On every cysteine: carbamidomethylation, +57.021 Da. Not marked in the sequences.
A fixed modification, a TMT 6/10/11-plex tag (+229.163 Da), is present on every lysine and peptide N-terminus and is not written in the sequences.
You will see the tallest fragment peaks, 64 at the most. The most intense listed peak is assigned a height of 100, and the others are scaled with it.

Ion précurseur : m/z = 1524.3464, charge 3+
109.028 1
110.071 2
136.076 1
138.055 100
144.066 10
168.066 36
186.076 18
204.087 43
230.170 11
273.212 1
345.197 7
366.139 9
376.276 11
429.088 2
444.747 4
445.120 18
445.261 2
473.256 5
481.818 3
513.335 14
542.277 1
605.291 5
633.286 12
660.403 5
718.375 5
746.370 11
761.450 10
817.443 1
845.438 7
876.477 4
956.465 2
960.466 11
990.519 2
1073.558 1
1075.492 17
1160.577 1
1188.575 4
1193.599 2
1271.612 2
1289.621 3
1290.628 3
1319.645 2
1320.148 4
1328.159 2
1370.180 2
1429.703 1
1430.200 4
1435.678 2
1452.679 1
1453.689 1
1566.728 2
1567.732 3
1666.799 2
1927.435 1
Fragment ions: 376.28: y1 +K, 513.34: y2 +H, 660.40: y3 +F, 761.45: y4 +T, 876.48: y5 +D, 990.52: y6 +N, 345.20: b1 +D, 473.26: b2 +Q, 633.29: b3 +C, 746.37: b4 +I, 845.44: b5 +V, 960.47: b6 +D, 1075.49: b7 +D, 1188.58: b8 +I, 1289.62: b9 +T, 1452.68: b10 +Y, 1566.73: b11 +N, 1271.61: b9-H2O, 445.26: a2, 605.29: a3, 718.38: a4, 817.44: a5, 1160.58: a8, 138.06: oxonium HexNAc fragment, 144.07: oxonium HexNAc fragment, 168.07: oxonium HexNAc-2H2O, 186.08: oxonium HexNAc-H2O, 204.09: oxonium HexNAc, 366.14: oxonium HexHexNAc, 1328.16: Y0^2, 1429.70: Y1^2, 110.07: immonium H, 136.08: immonium Y, 230.17: cleaved tag, 1290.63: b9+i, 1430.20: Y1^2+i, 1453.69: b10+i, 1567.73: b11+i
Call: DQCIVDDITYNVNDTFHK with an N-glycan of about 1915 Da, composition not settled, taking the precursor as the M+1 isotope peak - 90%
Neutral mass: 4570.017 Da

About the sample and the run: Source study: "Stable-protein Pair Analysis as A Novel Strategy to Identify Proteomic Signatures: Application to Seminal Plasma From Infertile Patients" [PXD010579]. Sample from Homo sapiens. Sample details: material: seminal plasma. Proteolysis was carried out with trypsin. Measured on LTQ Orbitrap Velos (HCD).